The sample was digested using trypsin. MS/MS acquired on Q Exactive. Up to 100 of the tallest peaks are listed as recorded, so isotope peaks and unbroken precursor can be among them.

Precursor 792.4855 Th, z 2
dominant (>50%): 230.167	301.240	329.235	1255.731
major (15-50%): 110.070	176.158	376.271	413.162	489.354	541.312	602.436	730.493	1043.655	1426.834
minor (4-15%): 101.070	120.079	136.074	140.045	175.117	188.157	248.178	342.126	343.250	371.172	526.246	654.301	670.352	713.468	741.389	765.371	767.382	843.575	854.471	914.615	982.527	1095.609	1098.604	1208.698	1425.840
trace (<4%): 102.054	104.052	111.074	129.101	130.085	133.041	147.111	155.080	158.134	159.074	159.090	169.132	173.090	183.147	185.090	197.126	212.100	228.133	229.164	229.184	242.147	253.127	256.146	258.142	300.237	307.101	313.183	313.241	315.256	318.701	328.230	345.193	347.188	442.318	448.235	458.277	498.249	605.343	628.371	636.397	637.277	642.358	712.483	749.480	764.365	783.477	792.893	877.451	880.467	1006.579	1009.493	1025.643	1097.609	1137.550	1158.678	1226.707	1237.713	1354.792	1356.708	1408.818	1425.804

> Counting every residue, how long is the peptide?
It has 10 residues.

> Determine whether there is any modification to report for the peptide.
Yes, it carries a TMT 6/10/11-plex tag on the N-terminus and a TMT 6/10/11-plex tag on K10.

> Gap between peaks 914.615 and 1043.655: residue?
For a gap of 129.040, the match is glutamate (E), with residue mass 129.043.

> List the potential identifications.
{"[+229.1629]-VPDEAIQLLK[+229.1629]": "99%"}

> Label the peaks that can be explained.
m/z 376.271: y1
m/z 489.354: y2
m/z 602.436: y3
m/z 730.493: y4
m/z 843.575: y5
m/z 914.615: y6
m/z 1043.655: y7
m/z 1158.678: y8
m/z 1255.731: y9
m/z 628.371: y9++
m/z 329.235: b1
m/z 541.312: b3
m/z 670.352: b4
m/z 741.389: b5
m/z 854.471: b6
m/z 982.527: b7
m/z 1095.609: b8
m/z 1208.698: b9
m/z 712.483: y4-H2O
m/z 713.468: y4-NH3
m/z 1025.643: y7-H2O
m/z 1237.713: y9-H2O
m/z 301.240: a1
m/z 642.358: a4
m/z 783.477: precursor-H2O++
m/z 242.147: int(IQ)
m/z 313.183: int(AIQ)
m/z 342.126: int(PDE)
m/z 413.162: int(PDEA)
m/z 526.246: int(PDEAI)
m/z 654.301: int(PDEAIQ)
m/z 101.070: immonium Q
m/z 102.054: immonium E
m/z 230.167: cleaved tag

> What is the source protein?
Glyoxylate reductase/hydroxypyruvate reductase (NEMVEDRAFT_v1g185114, A7S382), residues 11 to 20.

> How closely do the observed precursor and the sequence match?
The calculated m/z comes out at 792.4923, for an error of -8.5 ppm.

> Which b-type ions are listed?
b1, b3, b4, b5, b6, b7, b8 and b9.